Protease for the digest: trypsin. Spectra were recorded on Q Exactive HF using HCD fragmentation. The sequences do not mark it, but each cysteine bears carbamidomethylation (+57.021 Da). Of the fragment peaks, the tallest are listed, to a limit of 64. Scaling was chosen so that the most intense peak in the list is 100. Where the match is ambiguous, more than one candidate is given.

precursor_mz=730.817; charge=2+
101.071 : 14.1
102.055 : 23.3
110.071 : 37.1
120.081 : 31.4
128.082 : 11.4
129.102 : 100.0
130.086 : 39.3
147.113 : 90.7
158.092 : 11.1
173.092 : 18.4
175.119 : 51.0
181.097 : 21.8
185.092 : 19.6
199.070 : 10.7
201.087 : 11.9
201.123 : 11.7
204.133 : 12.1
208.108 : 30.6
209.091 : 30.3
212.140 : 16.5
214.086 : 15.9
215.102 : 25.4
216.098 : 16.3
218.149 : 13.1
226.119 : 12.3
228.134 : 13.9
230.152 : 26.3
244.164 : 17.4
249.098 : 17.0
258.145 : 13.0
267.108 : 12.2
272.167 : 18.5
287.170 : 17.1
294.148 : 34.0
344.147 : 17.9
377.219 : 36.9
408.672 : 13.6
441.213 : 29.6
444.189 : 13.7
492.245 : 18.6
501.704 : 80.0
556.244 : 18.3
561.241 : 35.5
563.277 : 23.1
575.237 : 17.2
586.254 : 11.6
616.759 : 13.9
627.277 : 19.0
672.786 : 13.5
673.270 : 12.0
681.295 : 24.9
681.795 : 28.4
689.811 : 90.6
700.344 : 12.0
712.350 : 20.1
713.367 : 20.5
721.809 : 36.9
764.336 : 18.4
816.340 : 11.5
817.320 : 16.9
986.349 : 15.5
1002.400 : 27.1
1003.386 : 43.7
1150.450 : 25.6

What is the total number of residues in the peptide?
12 residues long.

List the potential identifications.
1) QPENNNHADFM[Oxidation]K, probability 99%

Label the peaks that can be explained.
a1 = 101.071, Imm-E = 102.055, Imm-H = 110.071, Imm-F = 120.081, y1-H2O = 129.102, y1-NH3 = 130.086, y1 = 147.113, b2-H2O = 208.108, b2-NH3 = 209.091, b2 = 226.119, y2-CH4SO = 230.152, y2 = 294.148, y3-CH4SO = 377.219, b7-H2O++ = 408.672, y3 = 441.213, b8-H2O++ = 444.189, y4-CH4SO = 492.245, b9-H2O++ = 501.704, y4 = 556.244, y5-CH4SO = 563.277, b10-H2O++ = 575.237, y5 = 627.277, y6-CH4SO = 700.344, precursor-H2O++ = 721.809, y6 = 764.336, b7-H2O = 816.340, b7-NH3 = 817.320, b9-H2O = 1002.400, b9-NH3 = 1003.386, b10-NH3 = 1150.450

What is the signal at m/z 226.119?
At m/z 226.119: b2, corresponding to the first 2 residues (QP), charge 1+.

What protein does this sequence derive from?
IgGFc-binding protein-like (CELE_T01D3.6, G5EDT4, Caenorhabditis elegans), residues 361 to 372.

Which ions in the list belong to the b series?
b2.

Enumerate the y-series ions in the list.
y1, y2, y3, y4, y5 and y6.